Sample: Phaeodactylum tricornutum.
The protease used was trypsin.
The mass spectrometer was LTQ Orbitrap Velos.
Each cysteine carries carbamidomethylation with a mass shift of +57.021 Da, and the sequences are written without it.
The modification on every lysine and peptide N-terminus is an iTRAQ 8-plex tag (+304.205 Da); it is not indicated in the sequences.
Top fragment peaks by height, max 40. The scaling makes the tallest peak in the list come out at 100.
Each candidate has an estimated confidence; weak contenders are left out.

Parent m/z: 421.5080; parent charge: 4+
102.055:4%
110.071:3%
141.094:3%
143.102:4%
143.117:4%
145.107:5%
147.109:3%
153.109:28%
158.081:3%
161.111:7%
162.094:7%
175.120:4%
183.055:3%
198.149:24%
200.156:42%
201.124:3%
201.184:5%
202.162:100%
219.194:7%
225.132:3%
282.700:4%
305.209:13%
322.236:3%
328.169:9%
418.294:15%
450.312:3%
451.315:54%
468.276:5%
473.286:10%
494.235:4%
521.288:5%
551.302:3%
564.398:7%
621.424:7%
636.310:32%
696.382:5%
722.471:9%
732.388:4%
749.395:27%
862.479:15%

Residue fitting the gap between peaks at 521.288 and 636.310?
The interval measures 115.022 and matches aspartate (D), residue mass 115.027.

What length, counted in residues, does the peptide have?
Peptide length = 10 residues.

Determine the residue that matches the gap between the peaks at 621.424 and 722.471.
A gap of 101.047 fits threonine (T), residue mass 101.048.

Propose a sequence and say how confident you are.
SQ[+0.9840]DILVTGIK (confidence 98%)

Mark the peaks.
451.315 (y1), 636.310 (b3), 749.395 (b4), 862.479 (b5), 305.209 (tag ion), 722.471 (y4), 564.398 (y2), 621.424 (y3), 521.288 (b2), 282.700 (y2++)

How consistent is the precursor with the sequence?
Computed m/z 421.5092, giving -2.8 ppm error.

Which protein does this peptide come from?
ATP synthase subunit beta (atpB, B7FS46), residues 150 to 159.